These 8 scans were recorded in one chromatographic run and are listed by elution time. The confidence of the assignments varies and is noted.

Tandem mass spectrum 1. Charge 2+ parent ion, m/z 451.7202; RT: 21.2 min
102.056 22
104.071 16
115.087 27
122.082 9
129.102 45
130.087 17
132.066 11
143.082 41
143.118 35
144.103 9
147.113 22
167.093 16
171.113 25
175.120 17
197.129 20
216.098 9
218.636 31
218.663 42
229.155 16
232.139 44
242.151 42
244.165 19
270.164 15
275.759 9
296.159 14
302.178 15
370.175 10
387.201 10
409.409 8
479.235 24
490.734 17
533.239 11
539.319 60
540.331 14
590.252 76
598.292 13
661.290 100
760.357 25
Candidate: AAVAGE(cam)DGR - 40%; or AAVAGED(cam)GR - 35%
Peak labels under the best match:
102.056 22 unassigned
104.071 16 unassigned
115.087 27 a2
122.082 9 unassigned
129.102 45 unassigned
130.087 17 unassigned
132.066 11 unassigned
143.082 41 b2
143.118 35 int(AV-CO)
144.103 9 unassigned
147.113 22 unassigned
167.093 16 unassigned
171.113 25 int(AV)
175.120 17 y1
197.129 20 unassigned
216.098 9 unassigned
218.636 31 unassigned
218.663 42 unassigned
229.155 16 unassigned
232.139 44 y2
242.151 42 b3
244.165 19 unassigned
270.164 15 unassigned
275.759 9 unassigned
296.159 14 unassigned
302.178 15 unassigned
370.175 10 unassigned
387.201 10 unassigned
409.409 8 unassigned
479.235 24 unassigned
490.734 17 unassigned
533.239 11 y4
539.319 60 unassigned
540.331 14 unassigned
590.252 76 y5
598.292 13 unassigned
661.290 100 y6
760.357 25 y7

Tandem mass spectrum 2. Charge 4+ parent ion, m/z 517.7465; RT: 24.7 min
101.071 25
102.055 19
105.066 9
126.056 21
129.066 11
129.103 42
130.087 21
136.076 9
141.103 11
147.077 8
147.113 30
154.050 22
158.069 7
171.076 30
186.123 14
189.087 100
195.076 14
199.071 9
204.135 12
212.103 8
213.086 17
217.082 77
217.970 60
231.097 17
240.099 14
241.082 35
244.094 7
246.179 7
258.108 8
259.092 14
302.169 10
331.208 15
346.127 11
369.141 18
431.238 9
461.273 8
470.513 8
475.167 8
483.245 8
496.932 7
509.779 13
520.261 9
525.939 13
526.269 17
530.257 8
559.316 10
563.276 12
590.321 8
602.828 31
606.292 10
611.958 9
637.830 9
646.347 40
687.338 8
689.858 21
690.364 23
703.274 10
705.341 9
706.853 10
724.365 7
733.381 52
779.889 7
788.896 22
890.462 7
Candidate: SEEEQSSSSVKK(cam)DETNVK - 75%; or SEEEQSSSSVKKD(cam)ETNVK - 10%
Taxon: Homo sapiens
Peak labels under the best match:
101.071 25 Q immonium
102.055 19 E immonium
105.066 9 unassigned
126.056 21 unassigned
129.066 11 unassigned
129.103 42 y1-H2O
130.087 21 y1-NH3
136.076 9 unassigned
141.103 11 unassigned
147.077 8 unassigned
147.113 30 y1
154.050 22 unassigned
158.069 7 unassigned
171.076 30 unassigned
186.123 14 unassigned
189.087 100 a2
195.076 14 unassigned
199.071 9 b2-H2O
204.135 12 unassigned
212.103 8 unassigned
213.086 17 int(ET-H2O)
217.082 77 b2
217.970 60 unassigned
231.097 17 int(ET)
240.099 14 int(EQ-H2O)
241.082 35 int(EE-H2O)
244.094 7 unassigned
246.179 7 y2
258.108 8 int(EQ)
259.092 14 int(EE)
302.169 10 unassigned
331.208 15 unassigned
346.127 11 b3
369.141 18 unassigned
431.238 9 y11+++
461.273 8 y4
470.513 8 unassigned
475.167 8 b4
483.245 8 unassigned
496.932 7 unassigned
509.779 13 y8++
520.261 9 unassigned
525.939 13 unassigned
526.269 17 unassigned
530.257 8 unassigned
559.316 10 y9++
563.276 12 unassigned
590.321 8 y5
602.828 31 y10++
606.292 10 unassigned
611.958 9 unassigned
637.830 9 y11-NH3++
646.347 40 y11++
687.338 8 y6-H2O
689.858 21 y12++
690.364 23 y12++ M+1
703.274 10 unassigned
705.341 9 y6
706.853 10 unassigned
724.365 7 y13-H2O++
733.381 52 y13++
779.889 7 unassigned
788.896 22 y14-NH3++
890.462 7 y7

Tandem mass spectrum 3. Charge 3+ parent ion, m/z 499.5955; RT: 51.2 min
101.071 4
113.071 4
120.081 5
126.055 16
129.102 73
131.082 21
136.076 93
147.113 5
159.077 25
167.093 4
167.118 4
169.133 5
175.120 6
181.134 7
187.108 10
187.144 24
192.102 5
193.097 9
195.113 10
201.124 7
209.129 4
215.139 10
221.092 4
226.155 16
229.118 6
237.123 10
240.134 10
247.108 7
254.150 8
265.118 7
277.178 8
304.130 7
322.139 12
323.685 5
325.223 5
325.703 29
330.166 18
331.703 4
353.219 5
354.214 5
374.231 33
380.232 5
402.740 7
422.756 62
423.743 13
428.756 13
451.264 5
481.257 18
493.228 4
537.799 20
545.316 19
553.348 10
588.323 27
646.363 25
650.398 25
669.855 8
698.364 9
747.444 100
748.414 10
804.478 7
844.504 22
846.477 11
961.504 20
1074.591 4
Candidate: unidentified

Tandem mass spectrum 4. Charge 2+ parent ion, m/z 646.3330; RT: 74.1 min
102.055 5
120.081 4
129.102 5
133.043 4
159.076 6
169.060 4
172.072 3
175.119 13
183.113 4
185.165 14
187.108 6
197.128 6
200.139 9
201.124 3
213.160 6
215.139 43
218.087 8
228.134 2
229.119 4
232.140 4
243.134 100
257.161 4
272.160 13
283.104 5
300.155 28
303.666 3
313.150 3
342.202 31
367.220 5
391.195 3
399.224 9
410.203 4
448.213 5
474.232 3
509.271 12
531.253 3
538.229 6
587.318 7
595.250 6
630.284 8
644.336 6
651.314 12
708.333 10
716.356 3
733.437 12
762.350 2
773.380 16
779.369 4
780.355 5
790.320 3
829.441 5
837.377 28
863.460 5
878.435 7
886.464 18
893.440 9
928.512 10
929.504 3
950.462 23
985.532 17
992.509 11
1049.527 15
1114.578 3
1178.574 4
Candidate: IEVIEIM(ox)TD(cam)R - 40%; or IEVIE(cam)IM(ox)TDR - 30%
Peak labels under the best match:
102.055 5 E immonium
120.081 4 unassigned
129.102 5 unassigned
133.043 4 unassigned
159.076 6 unassigned
169.060 4 unassigned
172.072 3 unassigned
175.119 13 y1
183.113 4 unassigned
185.165 14 int(VI-CO)
187.108 6 unassigned
197.128 6 unassigned
200.139 9 unassigned
201.124 3 int(EV-CO)
213.160 6 int(VI)
215.139 43 a2
218.087 8 unassigned
228.134 2 unassigned
229.119 4 int(EV)
232.140 4 unassigned
243.134 100 b2
257.161 4 unassigned
272.160 13 unassigned
283.104 5 unassigned
300.155 28 unassigned
303.666 3 unassigned
313.150 3 unassigned
342.202 31 b3
367.220 5 unassigned
391.195 3 unassigned
399.224 9 unassigned
410.203 4 unassigned
448.213 5 y3
474.232 3 unassigned
509.271 12 unassigned
531.253 3 y4-CH4SO
538.229 6 unassigned
587.318 7 unassigned
595.250 6 y4
630.284 8 unassigned
644.336 6 y5-CH4SO
651.314 12 unassigned
708.333 10 y5
716.356 3 unassigned
733.437 12 unassigned
762.350 2 unassigned
773.380 16 y6-CH4SO
779.369 4 unassigned
780.355 5 unassigned
790.320 3 unassigned
829.441 5 unassigned
837.377 28 y6
863.460 5 unassigned
878.435 7 unassigned
886.464 18 y7-CH4SO
893.440 9 unassigned
928.512 10 unassigned
929.504 3 unassigned
950.462 23 y7
985.532 17 y8-CH4SO
992.509 11 unassigned
1049.527 15 y8
1114.578 3 y9-CH4SO
1178.574 4 y9

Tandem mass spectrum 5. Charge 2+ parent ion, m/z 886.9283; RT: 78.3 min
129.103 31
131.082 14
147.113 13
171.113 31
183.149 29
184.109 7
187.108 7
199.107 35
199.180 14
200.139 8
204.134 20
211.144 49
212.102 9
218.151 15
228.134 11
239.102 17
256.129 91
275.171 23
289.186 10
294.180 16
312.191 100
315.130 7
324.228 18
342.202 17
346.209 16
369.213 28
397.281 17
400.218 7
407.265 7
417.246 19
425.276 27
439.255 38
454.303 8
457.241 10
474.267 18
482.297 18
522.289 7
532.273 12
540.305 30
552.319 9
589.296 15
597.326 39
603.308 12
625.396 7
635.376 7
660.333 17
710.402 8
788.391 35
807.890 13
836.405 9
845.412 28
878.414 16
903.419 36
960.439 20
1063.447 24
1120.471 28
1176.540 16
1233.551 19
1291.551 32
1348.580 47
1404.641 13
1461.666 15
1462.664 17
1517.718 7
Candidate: TPLIDLC(cam)DGQAD(cam)QAAK - 35%; or TPLIDLC(cam)D(cam)GQADQAAK - 35%
Peak labels under the best match:
129.103 31 y1-H2O
131.082 14 unassigned
147.113 13 y1
171.113 31 a2
183.149 29 int(PL-CO)
184.109 7 unassigned
187.108 7 unassigned
199.107 35 b2
199.180 14 unassigned
200.139 8 y2-H2O
204.134 20 unassigned
211.144 49 int(PL)
212.102 9 unassigned
218.151 15 y2
228.134 11 unassigned
239.102 17 unassigned
256.129 91 unassigned
275.171 23 unassigned
289.186 10 y3
294.180 16 b3-H2O
312.191 100 b3
315.130 7 unassigned
324.228 18 int(PLI)
342.202 17 int(LID)
346.209 16 unassigned
369.213 28 unassigned
397.281 17 a4
400.218 7 y4-NH3
407.265 7 b4-H2O
417.246 19 y4
425.276 27 b4
439.255 38 int(PLID)
454.303 8 unassigned
457.241 10 unassigned
474.267 18 unassigned
482.297 18 unassigned
522.289 7 b5-H2O
532.273 12 unassigned
540.305 30 b5
552.319 9 unassigned
589.296 15 y5
597.326 39 unassigned
603.308 12 unassigned
625.396 7 unassigned
635.376 7 b6-H2O
660.333 17 y6
710.402 8 unassigned
788.391 35 y7
807.890 13 unassigned
836.405 9 y15++
845.412 28 y8
878.414 16 precursor-NH3++
903.419 36 unassigned
960.439 20 y9
1063.447 24 unassigned
1120.471 28 y10
1176.540 16 unassigned
1233.551 19 y11
1291.551 32 unassigned
1348.580 47 y12
1404.641 13 unassigned
1461.666 15 y13
1462.664 17 y13 M+1
1517.718 7 unassigned

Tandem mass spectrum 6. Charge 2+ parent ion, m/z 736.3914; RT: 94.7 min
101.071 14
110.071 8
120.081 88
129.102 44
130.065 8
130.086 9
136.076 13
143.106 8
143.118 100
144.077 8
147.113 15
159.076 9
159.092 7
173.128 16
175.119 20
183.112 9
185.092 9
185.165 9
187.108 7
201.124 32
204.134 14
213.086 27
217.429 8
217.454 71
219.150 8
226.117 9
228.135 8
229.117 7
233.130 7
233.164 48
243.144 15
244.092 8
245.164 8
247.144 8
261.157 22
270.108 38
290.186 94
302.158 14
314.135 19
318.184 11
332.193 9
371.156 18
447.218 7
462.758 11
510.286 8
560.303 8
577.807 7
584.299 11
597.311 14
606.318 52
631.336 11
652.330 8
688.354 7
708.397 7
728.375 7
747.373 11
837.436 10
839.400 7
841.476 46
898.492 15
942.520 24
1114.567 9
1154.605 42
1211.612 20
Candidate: LFPD(cam)TPLALDANK - 45%; or (cam)-LFPDTPLALDANK - 30%
Peak labels under the best match:
101.071 14 unassigned
110.071 8 unassigned
120.081 88 F immonium
129.102 44 y1-H2O
130.065 8 unassigned
130.086 9 y1-NH3
136.076 13 unassigned
143.106 8 unassigned
143.118 100 unassigned
144.077 8 unassigned
147.113 15 y1
159.076 9 unassigned
159.092 7 unassigned
173.128 16 unassigned
175.119 20 unassigned
183.112 9 unassigned
185.092 9 unassigned
185.165 9 unassigned
187.108 7 unassigned
201.124 32 unassigned
204.134 14 unassigned
213.086 27 unassigned
217.429 8 unassigned
217.454 71 unassigned
219.150 8 unassigned
226.117 9 unassigned
228.135 8 unassigned
229.117 7 unassigned
233.130 7 unassigned
233.164 48 a2
243.144 15 y2-H2O
244.092 8 unassigned
245.164 8 unassigned
247.144 8 unassigned
261.157 22 b2
270.108 38 unassigned
290.186 94 unassigned
302.158 14 unassigned
314.135 19 unassigned
318.184 11 unassigned
332.193 9 y3
371.156 18 int(PD(cam)T)
447.218 7 y4
462.758 11 y9-H2O++
510.286 8 unassigned
560.303 8 y5
577.807 7 unassigned
584.299 11 unassigned
597.311 14 y11-H2O++
606.318 52 y11++
631.336 11 y6
652.330 8 int(PD(cam)TPLA)
688.354 7 unassigned
708.397 7 unassigned
728.375 7 b6
747.373 11 unassigned
837.436 10 unassigned
839.400 7 unassigned
841.476 46 y8
898.492 15 unassigned
942.520 24 y9
1114.567 9 y10
1154.605 42 unassigned
1211.612 20 b11

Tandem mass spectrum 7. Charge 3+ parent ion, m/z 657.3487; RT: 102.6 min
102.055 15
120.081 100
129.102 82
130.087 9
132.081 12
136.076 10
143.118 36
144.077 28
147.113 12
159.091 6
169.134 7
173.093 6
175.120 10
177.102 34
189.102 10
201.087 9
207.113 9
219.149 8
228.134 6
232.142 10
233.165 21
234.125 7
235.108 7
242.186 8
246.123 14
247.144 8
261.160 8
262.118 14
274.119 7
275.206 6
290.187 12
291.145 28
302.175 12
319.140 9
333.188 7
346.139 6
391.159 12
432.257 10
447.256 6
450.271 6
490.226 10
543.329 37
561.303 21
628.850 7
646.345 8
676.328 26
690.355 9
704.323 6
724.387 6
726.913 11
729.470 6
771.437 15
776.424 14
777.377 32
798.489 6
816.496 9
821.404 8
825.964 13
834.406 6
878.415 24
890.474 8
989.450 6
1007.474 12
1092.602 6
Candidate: KLFIGGLSFETTDE(cam)SLR - 40%
Peak labels:
102.055 15 E immonium
120.081 100 F immonium
129.102 82 unassigned
130.087 9 unassigned
132.081 12 unassigned
136.076 10 unassigned
143.118 36 unassigned
144.077 28 unassigned
147.113 12 unassigned
159.091 6 unassigned
169.134 7 unassigned
173.093 6 unassigned
175.120 10 y1
177.102 34 unassigned
189.102 10 unassigned
201.087 9 unassigned
207.113 9 unassigned
219.149 8 unassigned
228.134 6 int(IGG)
232.142 10 unassigned
233.165 21 unassigned
234.125 7 unassigned
235.108 7 unassigned
242.186 8 b2
246.123 14 unassigned
247.144 8 unassigned
261.160 8 unassigned
262.118 14 unassigned
274.119 7 unassigned
275.206 6 unassigned
290.187 12 unassigned
291.145 28 unassigned
302.175 12 unassigned
319.140 9 unassigned
333.188 7 unassigned
346.139 6 unassigned
391.159 12 unassigned
432.257 10 unassigned
447.256 6 unassigned
450.271 6 unassigned
490.226 10 unassigned
543.329 37 unassigned
561.303 21 y4
628.850 7 unassigned
646.345 8 unassigned
676.328 26 y5
690.355 9 unassigned
704.323 6 unassigned
724.387 6 unassigned
726.913 11 unassigned
729.470 6 b7
771.437 15 unassigned
776.424 14 unassigned
777.377 32 y6
798.489 6 b8-H2O
816.496 9 b8
821.404 8 unassigned
825.964 13 unassigned
834.406 6 unassigned
878.415 24 y7
890.474 8 unassigned
989.450 6 y8-H2O
1007.474 12 y8
1092.602 6 b10

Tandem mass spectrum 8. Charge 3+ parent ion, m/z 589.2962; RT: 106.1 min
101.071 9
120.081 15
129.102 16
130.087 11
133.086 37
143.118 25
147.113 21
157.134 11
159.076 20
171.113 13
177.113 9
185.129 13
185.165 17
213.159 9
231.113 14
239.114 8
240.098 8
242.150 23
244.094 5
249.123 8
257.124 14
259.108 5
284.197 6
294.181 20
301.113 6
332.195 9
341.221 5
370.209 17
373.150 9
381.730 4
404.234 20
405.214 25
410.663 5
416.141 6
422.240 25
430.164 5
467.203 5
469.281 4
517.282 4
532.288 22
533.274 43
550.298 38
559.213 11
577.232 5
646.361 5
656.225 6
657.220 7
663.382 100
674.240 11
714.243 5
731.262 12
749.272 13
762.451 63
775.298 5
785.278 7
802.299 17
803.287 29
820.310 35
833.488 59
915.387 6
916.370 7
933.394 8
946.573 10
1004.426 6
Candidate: EFNE(cam)DGALAVLQQFK - 70%
Peak labels:
101.071 9 Q immonium
120.081 15 F immonium
129.102 16 y1-H2O
130.087 11 y1-NH3
133.086 37 unassigned
143.118 25 int(AV-CO)
147.113 21 y1
157.134 11 int(AL-CO)
159.076 20 unassigned
171.113 13 int(AV)
177.113 9 unassigned
185.129 13 int(AL)
185.165 17 int(VL-CO)
213.159 9 int(VL)
231.113 14 unassigned
239.114 8 unassigned
240.098 8 unassigned
242.150 23 int(LQ)
244.094 5 int(DGA)
249.123 8 a2
257.124 14 int(QQ)
259.108 5 b2-H2O
284.197 6 int(LAV)
294.181 20 y2
301.113 6 int(NE(cam))
332.195 9 y5++
341.221 5 int(VLQ)
370.209 17 int(LQQ)
373.150 9 b3-H2O
381.730 4 y6++
404.234 20 unassigned
405.214 25 y3-NH3
410.663 5 unassigned
416.141 6 int(NE(cam)D)
422.240 25 y3
430.164 5 unassigned
467.203 5 unassigned
469.281 4 unassigned
517.282 4 unassigned
532.288 22 y4-H2O
533.274 43 y4-NH3
550.298 38 y4
559.213 11 b4-H2O
577.232 5 unassigned
646.361 5 y5-NH3
656.225 6 unassigned
657.220 7 unassigned
663.382 100 y5
674.240 11 b5-H2O
714.243 5 unassigned
731.262 12 b6-H2O
749.272 13 b6
762.451 63 y6
775.298 5 unassigned
785.278 7 unassigned
802.299 17 b7-H2O
803.287 29 b7-NH3
820.310 35 b7
833.488 59 y7
915.387 6 b8-H2O
916.370 7 b8-NH3
933.394 8 b8
946.573 10 y8
1004.426 6 b9

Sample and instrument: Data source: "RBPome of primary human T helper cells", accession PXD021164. Sampled organism(s): Homo sapiens. Experimental condition: material: CD4+ T helper cells (TH0 culture); treatment: UV crosslinking; extract: oligo-dT RNA interactome capture eluate, RNase treated. The peptides result from digestion with trypsin. Precursors were fragmented using HCD; instrument: Q Exactive HF.